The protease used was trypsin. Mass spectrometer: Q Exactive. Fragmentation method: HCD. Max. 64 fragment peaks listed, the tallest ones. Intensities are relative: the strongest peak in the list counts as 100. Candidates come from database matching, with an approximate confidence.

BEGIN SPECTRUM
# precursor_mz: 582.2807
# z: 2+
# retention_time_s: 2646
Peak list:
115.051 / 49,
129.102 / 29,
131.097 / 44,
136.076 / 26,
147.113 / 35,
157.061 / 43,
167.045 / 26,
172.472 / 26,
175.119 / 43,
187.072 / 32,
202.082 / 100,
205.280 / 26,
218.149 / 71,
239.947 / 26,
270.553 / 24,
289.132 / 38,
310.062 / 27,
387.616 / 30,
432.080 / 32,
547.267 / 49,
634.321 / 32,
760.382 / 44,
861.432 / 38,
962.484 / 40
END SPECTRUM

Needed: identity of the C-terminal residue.
Lysine [K].

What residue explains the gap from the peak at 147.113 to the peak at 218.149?
Here the gap is 71.036, a match for alanine (A) with its residue mass of 71.037.

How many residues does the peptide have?
Its length is 11 residues.

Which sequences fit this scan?
SNTTNVVDDAK
Confidence: 0.99

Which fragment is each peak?
147.113	y1
218.149	y2
547.267	y5
760.382	y7
861.432	y8
962.484	y9
202.082	b2
129.102	y1-18
187.072	int DA

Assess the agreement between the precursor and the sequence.
The error is +0.2 ppm relative to the theoretical m/z of 582.2806.

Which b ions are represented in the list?
b2.

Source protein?
Uncharacterized protein (LOC112272658, A0A2K1IX92), residues 211 to 221.

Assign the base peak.
m/z 202.082, ion b2, the first 2 residues (SN), charge 1+.